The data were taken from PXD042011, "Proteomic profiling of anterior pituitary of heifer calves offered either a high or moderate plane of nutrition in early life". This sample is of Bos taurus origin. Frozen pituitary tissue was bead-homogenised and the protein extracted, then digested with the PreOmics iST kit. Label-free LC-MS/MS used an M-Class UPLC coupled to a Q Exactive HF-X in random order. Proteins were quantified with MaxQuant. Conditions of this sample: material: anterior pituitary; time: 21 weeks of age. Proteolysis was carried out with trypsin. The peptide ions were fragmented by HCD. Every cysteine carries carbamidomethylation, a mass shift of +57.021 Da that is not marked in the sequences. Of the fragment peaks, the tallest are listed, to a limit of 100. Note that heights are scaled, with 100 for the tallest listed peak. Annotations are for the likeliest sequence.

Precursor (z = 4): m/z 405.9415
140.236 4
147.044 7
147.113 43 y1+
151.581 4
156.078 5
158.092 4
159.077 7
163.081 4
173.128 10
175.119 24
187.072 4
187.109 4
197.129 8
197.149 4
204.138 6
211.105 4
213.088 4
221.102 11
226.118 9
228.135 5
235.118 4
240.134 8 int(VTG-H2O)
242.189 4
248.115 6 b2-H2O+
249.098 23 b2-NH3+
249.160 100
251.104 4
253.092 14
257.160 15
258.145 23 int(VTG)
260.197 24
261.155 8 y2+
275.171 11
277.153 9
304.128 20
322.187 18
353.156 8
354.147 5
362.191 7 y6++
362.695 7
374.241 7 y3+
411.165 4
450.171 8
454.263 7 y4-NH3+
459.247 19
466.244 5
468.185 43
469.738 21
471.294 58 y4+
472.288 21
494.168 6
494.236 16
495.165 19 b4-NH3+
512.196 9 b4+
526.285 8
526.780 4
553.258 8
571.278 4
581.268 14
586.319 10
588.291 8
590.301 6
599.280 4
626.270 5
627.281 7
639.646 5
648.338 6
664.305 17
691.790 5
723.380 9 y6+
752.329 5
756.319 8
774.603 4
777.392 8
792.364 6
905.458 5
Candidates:
1) QHMDVTGEDHPLNK 90%
Modifications: none
Elemental formula: C67H105N21O24S
Monoisotopic mass: 1619.7362 Da
Precursor error: +0.4 ppm
Backbone bonds with an ion: 6 of 13
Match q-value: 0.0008
Observed mass: 1619.737 Da
Residues whose order the peaks leave open: Q1-D4, V5-E8, D9-H10